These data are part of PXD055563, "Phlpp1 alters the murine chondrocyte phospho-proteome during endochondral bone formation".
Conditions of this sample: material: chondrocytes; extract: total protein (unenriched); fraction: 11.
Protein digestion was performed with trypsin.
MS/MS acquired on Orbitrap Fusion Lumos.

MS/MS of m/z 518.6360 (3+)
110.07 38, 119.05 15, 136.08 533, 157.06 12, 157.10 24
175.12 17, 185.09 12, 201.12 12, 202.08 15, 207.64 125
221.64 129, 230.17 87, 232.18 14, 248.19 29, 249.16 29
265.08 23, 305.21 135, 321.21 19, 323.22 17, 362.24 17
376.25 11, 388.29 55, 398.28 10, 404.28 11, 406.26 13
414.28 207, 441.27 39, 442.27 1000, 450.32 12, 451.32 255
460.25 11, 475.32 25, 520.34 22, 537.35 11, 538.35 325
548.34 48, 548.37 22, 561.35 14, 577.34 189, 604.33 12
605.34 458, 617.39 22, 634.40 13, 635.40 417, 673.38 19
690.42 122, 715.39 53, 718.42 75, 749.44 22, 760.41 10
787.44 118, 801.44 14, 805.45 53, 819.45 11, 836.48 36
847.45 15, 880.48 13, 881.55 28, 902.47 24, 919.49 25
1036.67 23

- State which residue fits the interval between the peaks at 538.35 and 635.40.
  The gap comes to 97.05. The residue that fits is proline (P), residue mass 97.05.

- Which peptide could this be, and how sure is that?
  (tmtpro)-HYISNPSK(tmtpro) (99%)

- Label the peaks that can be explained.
  442.27 b1; 136.08 imm(Y); 605.34 b2; 635.40 y3; 538.35 y2; 451.32 y1; 414.28 a1; 577.34 a2; 305.21 intact tag; 221.64 b1++; 690.42 a3; 787.44 b4-H2O; 718.42 b3; 805.45 b4; 110.07 imm(H); 836.48 y5; 919.49 b5; 902.47 b5-NH3; 157.10 int. PS-CO; 520.34 y2-H2O; 617.39 y3-H2O; 749.44 y4; 202.08 int. SN; 185.09 int. PS; 201.12 int. IS; 819.45 y5-NH3; 460.25 b5++

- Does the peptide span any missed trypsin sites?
  Missed cleavages: none.

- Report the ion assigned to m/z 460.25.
  For m/z 460.25, the assignment is b5++: the first 5 residues (HYISN), charge 2+.

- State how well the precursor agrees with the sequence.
  Theory gives m/z 518.6359; the error is then +0.2 ppm.

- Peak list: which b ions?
  b1, b2, b3, b4 and b5.